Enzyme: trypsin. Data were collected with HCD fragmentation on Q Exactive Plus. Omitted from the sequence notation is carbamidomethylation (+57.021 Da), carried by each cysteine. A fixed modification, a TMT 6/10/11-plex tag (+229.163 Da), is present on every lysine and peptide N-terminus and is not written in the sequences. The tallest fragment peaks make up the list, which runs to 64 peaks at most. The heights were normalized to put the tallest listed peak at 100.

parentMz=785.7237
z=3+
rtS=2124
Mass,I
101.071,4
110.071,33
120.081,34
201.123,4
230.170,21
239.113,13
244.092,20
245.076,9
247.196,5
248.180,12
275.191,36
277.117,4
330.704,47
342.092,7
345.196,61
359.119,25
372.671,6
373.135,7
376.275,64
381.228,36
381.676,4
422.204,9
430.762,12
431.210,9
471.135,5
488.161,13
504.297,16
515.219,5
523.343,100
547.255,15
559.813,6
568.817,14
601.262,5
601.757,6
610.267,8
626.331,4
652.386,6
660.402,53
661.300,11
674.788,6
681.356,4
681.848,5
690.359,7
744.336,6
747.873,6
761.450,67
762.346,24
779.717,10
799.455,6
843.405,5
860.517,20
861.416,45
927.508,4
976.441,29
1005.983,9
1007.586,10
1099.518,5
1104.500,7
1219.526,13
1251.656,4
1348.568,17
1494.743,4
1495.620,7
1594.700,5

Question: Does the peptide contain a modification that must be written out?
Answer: Yes. Reportable: deamidation on N1.

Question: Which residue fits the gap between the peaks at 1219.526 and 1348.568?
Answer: The separation is 129.042, consistent with glutamate (E) at residue mass 129.043.

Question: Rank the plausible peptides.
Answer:
  N(deam)SDNTVDQDEFVTHFK, probability 99%

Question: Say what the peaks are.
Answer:
  101.07 Q immonium
  110.07 H immonium
  120.08 F immonium
  201.12 internal TV
  230.17 intact tag
  239.11 internal TH
  244.09 internal DQ
  245.08 internal DE
  277.12 internal EF
  330.70 y3^2+
  345.20 b1
  359.12 internal DQD
  373.14 internal QDE
  376.28 y1
  381.23 y4^2+
  430.76 y5^2+
  488.16 internal DQDE
  504.30 y6^2+
  523.34 y2
  547.26 b3
  559.81 y7-H2O^2+
  568.82 y7^2+
  626.33 y8^2+
  660.40 y3
  661.30 b4
  681.36 y9-H2O^2+
  681.85 y9-NH3^2+
  690.36 y9^2+
  744.34 b5-H2O
  747.87 y10^2+
  761.45 y4
  762.35 b5
  779.72 precursor-H2O^3+
  843.41 b6-H2O
  860.52 y5
  861.42 b6
  976.44 b7
  1005.98 y15^2+
  1007.59 y6
  1104.50 b8
  1219.53 b9
  1251.66 y8
  1348.57 b10
  1494.74 y10
  1594.70 b12

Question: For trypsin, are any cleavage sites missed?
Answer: No missed cleavages.

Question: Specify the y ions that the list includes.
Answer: y1, y2, y3, y4, y5, y6, y7, y8, y9, y10 and y15.

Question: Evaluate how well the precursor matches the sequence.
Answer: The calculated value is m/z 785.7217, and the resulting error is +2.6 ppm.

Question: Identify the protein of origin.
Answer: Calcium-binding protein (DQK91_13615, A0A6P1ZFR4), residues 42 to 57.